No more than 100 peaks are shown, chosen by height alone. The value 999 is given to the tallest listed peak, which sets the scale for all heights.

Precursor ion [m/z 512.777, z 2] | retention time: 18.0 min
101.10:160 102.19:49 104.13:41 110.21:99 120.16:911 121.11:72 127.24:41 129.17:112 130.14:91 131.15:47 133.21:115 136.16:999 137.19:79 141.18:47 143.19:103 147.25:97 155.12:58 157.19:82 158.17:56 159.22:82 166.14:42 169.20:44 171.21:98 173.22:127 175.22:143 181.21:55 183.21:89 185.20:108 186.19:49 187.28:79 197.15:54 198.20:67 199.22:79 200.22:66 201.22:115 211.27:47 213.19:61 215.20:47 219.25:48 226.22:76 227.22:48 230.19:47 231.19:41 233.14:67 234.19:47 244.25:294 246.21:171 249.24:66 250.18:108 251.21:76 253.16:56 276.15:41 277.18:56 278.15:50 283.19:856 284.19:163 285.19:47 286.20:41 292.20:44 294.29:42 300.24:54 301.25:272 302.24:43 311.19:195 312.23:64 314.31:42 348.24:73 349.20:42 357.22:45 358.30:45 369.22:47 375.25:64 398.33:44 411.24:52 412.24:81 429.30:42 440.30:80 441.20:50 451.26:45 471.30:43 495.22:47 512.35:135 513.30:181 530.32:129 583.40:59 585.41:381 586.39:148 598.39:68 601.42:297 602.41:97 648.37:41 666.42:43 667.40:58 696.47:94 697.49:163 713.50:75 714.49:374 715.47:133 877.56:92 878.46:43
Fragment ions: y1 +K (147.25), y2 +P (244.25), y3 +G (301.25), y4 +Q (429.30), y5 +T (530.32), y6 +A (601.42), y7 +I (714.49), y8 +Y (877.56), b2 +FY (311.19), b4 +IA (495.22), y1-H2O (129.17), y2-H2O (226.22), y4-NH3 (412.24), y6-H2O (583.40), y7-NH3 (697.49), a2 (283.19), y7-H2O or a6 (696.47), imm(Y) (136.16), y6 isotope (602.41), y7 isotope (715.47)
Best candidate: FYIATQGPK
Match confidence: confident, 99%
Runners-up: n/a
Mods: none; Monoisotopic mass: 1023.5389 Da; Intensity explained: 40%; Protein: protein-tyrosine-phosphatase (LOC410417, A0A7M7GKW3); Residues: 961-969; Residues whose order the peaks leave open: none

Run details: The sample comes from Apis mellifera. Sample conditions: material: hemocytes; extract: cell-surface tryptic shaving peptides. Digestion enzyme: trypsin. Recorded with HCD fragmentation (instrument: Orbitrap Exploris 240). The fragment scans are low resolution (about ±0.5 m/z).